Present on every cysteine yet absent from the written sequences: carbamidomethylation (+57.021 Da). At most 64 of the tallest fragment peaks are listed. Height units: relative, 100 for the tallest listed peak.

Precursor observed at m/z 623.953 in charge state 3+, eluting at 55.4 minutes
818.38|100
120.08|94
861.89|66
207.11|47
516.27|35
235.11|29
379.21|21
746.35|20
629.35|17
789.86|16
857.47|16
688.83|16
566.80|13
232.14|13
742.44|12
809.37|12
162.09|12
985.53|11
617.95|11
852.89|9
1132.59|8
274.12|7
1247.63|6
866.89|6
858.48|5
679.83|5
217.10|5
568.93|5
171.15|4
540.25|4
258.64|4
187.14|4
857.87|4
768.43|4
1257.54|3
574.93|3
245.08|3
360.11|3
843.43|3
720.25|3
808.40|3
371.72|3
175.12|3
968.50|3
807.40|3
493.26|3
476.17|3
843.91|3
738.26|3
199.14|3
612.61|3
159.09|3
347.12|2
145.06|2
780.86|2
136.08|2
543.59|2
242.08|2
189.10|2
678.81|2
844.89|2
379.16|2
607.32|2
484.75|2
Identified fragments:
- 175.12: y1
- 232.14: y2
- 379.21: y3
- 516.27: y4
- 258.64: y4 2+
- 629.35: y5
- 742.44: y6
- 371.72: y6 2+
- 857.47: y7
- 985.53: y8
- 493.26: y8 2+
- 1132.59: y9
- 566.80: y9 2+
- 688.83: y11 2+
- 746.35: y12 2+
- 789.86: y13 2+
- 818.38: y14 2+
- 861.89: y15 2+
- 574.93: y15 3+
- 235.11: b2
- 379.16: b4
- 738.26: b7
- 968.50: y8-NH3
- 484.75: y8-NH3 2+
- 679.83: y11-H2O 2+
- 780.86: y13-H2O 2+
- 809.37: y14-H2O 2+
- 852.89: y15-H2O 2+
- 217.10: b2-H2O
- 274.12: b3-H2O
- 720.25: b7-H2O
- 207.11: a2
- 617.95: precursor-H2O 3+
- 145.06: internal SG
- 245.08: internal DE
- 347.12: internal SGSD
- 360.11: internal DED
- 120.08: imm F
Proposed peptides: {"FSGSDEDFQDLLHFGR": "99%"}
Molecular formula: C83H116N22O28; Bond coverage: 14 of 15; Protein match: WD repeat-containing protein 20 (WDR20, Q8TBZ3); Observed mass: 1868.837 Da; Order not shown by the fragments: E6-D7

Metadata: Sample: Homo sapiens. Fragmentation | HCD.